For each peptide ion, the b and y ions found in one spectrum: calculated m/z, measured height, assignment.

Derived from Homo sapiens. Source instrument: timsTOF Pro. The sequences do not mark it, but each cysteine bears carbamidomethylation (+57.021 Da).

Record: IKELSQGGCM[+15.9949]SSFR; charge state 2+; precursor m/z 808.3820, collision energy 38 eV
371.229[5542] (b3+)
484.313[7710] (b4+)
496.251[7832] (y4+)
699.404[10000] (b6+)
803.317[3977] (y6+)
917.360[3855] (y8+)
1132.451[1326] (y10+)
1374.578[3132] (y12+)

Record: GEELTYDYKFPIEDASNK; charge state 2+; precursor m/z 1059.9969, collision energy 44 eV
348.188[6064] (y3+)
419.225[5903] (y4+)
530.246[8359] (b5+)
663.294[4263] (y6+)
693.309[10000] (b6+)
808.336[3442] (b7+)
873.431[6558] (y8+)
971.399[1803] (b8+)
1020.500[4590] (y9+)
1148.595[6392] (y10+)
1426.685[5410] (y12+)
1589.748[4099] (y13+)

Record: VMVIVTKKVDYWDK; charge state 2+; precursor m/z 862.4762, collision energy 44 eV
443.269[10000] (b4+)
448.219[3931] (y3+)
542.337[6924] (b5+)
643.385[2905] (b6+)
1081.568[7520] (y8+)
1182.615[5811] (y9+)
1281.684[2563] (y10+)

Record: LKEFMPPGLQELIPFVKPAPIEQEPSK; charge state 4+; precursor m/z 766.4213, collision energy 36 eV
234.145[4009] (y2+)
331.198[1818] (y3+)
371.229[3596] (b3+)
422.225[2479] (b7++)
460.240[2273] (y4+)
518.297[1653] (b4+)
548.288[2273] (y10++)
571.307[3347] (b10++)
588.299[2107] (y5+)
612.335[5249] (y11++)
635.829[2314] (b11++)
649.338[2810] (b5+)
661.869[3884] (y12++)
692.371[2520] (b12++)
717.341[1942] (y6+)
735.404[3677] (y13++)
746.391[1859] (b6+)
783.930[10000] (y14++)
830.425[413] (y7+)
840.472[2935] (y15++)
843.443[2438] (b7+)
897.014[4050] (y16++)
900.465[1818] (b8+)
927.478[3760] (y8+)
961.535[2893] (y17++)
998.515[1818] (y9+)
1013.549[2190] (b9+)
1025.565[3264] (y18++)
1095.568[4133] (y10+)
1141.607[2067] (b10+)
1207.670[2976] (y22++)
1223.663[2273] (y11+)
1270.650[1611] (b11+)
1322.731[1033] (y12+)
1469.800[1777] (y13+)

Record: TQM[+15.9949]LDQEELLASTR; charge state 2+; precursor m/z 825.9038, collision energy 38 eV
230.114[4370] (b2+)
276.167[5884] (y2+)
363.199[5376] (y3+)
377.149[6890] (b3+)
434.236[10000] (y4+)
490.233[7480] (b4+)
547.320[6133] (y5+)
605.260[5464] (b5+)
660.404[6973] (y6+)
733.319[2856] (b6+)
789.446[6807] (y7+)
862.361[924] (b7+)
918.489[2017] (y8+)
991.404[1765] (b8+)
1046.548[2017] (y9+)
1161.575[2522] (y10+)
1217.572[4202] (b10+)
1274.659[1008] (y11+)

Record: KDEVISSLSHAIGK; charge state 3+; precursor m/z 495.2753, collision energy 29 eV
204.134[5210] (y2+)
244.129[6147] (b2+)
317.218[7603] (y3+)
363.219[1354] (y7++)
373.172[5522] (b3+)
388.255[5938] (y4+)
406.735[8647] (y8++)
472.240[5625] (b4+)
480.256[2708] (b9++)
525.314[8228] (y5+)
548.785[6772] (b10++)
584.304[6353] (b11++)
585.324[7500] (b5+)
612.346[9272] (y6+)
620.848[10000] (y12++)
669.357[6772] (b13++)
672.356[4375] (b6+)
678.362[9165] (y13++)
725.430[4375] (y7+)
759.388[8022] (b7+)
812.462[3750] (y8+)
872.472[6250] (b8+)
899.495[5415] (y9+)
959.504[7500] (b9+)
1012.579[5312] (y10+)

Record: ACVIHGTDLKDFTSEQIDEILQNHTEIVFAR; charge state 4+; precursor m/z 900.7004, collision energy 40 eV
232.075[7769] (b2+)
246.156[2484] (y2+)
331.143[8091] (b3+)
393.224[4458] (y3+)
444.228[4585] (b4+)
486.767[4778] (y8++)
492.293[2676] (y4+)
543.788[8218] (y9++)
548.284[4458] (b10++)
581.286[9429] (b5+)
605.377[6240] (y5+)
605.798[2993] (b11++)
607.817[5288] (y10++)
638.308[1720] (b6+)
664.359[4268] (y11++)
679.332[10000] (b12++)
720.902[5098] (y12++)
729.856[4841] (b13++)
734.420[2484] (y6+)
739.356[5288] (b7+)
773.372[6367] (b14++)
785.423[2993] (y13++)
835.467[5669] (y7+)
837.893[2803] (b15++)
842.936[7388] (y14++)
854.383[4841] (b8+)
899.478[3184] (y15++)
901.923[3376] (b16++)
958.465[4204] (b17++)
963.508[8535] (y16++)
967.467[5986] (b9+)
972.526[3440] (y8+)
1015.978[637] (b18++)
1028.029[5669] (y17++)
1071.545[5923] (y18++)
1080.499[5732] (b19++)
1086.569[2676] (y9+)
1095.562[1656] (b10+)
1122.069[5415] (y19++)
1137.041[4014] (b20++)
1193.583[2229] (b21++)
1195.603[4585] (y20++)
1210.589[764] (b11+)
1214.628[1465] (y10+)
1253.116[2993] (y21++)
1257.613[3757] (b22++)
1314.634[2039] (b23++)
1317.164[2292] (y22++)
1327.712[4331] (y11+)
1357.657[3120] (b12+)
1431.219[2357] (y24++)

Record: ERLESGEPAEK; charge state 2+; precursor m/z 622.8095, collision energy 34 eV
276.155[5220] (y2+)
399.235[4348] (b3+)
444.245[10000] (y4+)
801.374[5654] (b7+)
1098.506[2935] (b10+)

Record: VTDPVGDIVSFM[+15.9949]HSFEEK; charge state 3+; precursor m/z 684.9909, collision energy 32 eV
276.155[2617] (y2+)
316.150[3552] (b3+)
388.682[4580] (y6++)
405.198[1636] (y3+)
413.203[2336] (b4+)
512.271[2336] (b5+)
552.266[1075] (y4+)
569.293[1869] (b6+)
579.250[2571] (y9++)
628.784[2336] (y10++)
639.298[2756] (y5+)
684.320[5376] (b7+)
685.326[2336] (y11++)
742.840[2991] (y12++)
751.353[1869] (b14++)
771.351[5933] (y13++)
776.357[934] (y6+)
797.404[1168] (b8+)
820.885[2991] (y14++)
869.411[10000] (y15++)
896.472[1823] (b9+)
923.393[2336] (y7+)
926.925[7944] (y16++)
977.449[2196] (y17++)
1070.461[2477] (y8+)
1157.493[2756] (y9+)
1256.562[2803] (y10+)
1369.646[467] (y11+)
1484.673[3179] (y12+)
1541.694[934] (y13+)